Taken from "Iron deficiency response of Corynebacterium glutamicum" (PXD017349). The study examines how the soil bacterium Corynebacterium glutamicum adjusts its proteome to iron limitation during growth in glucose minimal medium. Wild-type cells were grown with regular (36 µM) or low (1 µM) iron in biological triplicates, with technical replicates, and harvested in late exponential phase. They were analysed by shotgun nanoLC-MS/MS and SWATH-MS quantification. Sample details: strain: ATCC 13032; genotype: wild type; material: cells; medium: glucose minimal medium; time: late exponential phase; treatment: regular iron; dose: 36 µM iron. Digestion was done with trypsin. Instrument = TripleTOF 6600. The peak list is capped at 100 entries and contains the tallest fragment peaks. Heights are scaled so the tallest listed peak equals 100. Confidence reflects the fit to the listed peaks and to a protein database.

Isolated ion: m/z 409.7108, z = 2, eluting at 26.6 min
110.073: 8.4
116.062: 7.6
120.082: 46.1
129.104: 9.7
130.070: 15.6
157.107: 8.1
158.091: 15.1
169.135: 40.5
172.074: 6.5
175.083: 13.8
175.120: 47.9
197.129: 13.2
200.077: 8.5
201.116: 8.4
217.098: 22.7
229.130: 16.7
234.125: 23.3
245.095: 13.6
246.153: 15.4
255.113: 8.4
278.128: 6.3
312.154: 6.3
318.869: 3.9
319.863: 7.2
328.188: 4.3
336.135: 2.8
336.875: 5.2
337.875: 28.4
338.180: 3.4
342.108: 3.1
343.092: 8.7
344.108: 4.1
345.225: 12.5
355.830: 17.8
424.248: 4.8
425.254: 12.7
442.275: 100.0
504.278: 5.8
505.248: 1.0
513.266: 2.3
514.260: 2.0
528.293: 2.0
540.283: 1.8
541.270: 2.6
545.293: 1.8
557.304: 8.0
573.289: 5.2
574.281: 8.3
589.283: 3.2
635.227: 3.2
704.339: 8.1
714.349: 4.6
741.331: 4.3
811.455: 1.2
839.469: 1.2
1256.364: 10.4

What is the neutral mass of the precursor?
Applying (m/z − 1.00728) × 2 yields 817.407 Da.

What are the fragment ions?
442.28: y4, 175.12: y1, 120.08: F immonium, 169.14: int(PV-CO), 234.13: a2, 229.13: y2-NH3, 246.15: y2, 158.09: y1-NH3, 245.10: b2-NH3, 197.13: int(PV), 425.25: y4-NH3, 345.23: y3, 157.11: y1-H2O, 557.30: y5, 312.15: int(DPV), 540.28: y5-NH3

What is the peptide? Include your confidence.
NFDPVAR (high, 99%)

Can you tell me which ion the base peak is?
m/z: 442.275 | Ion: y4 | Description: the last 4 residues (PVAR), charge 1+

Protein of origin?
asparagine synthase (glutamine-hydrolyzing) (Cgl2196, Q8NNK1), residues 470 to 476.

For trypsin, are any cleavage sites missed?
No missed cleavages.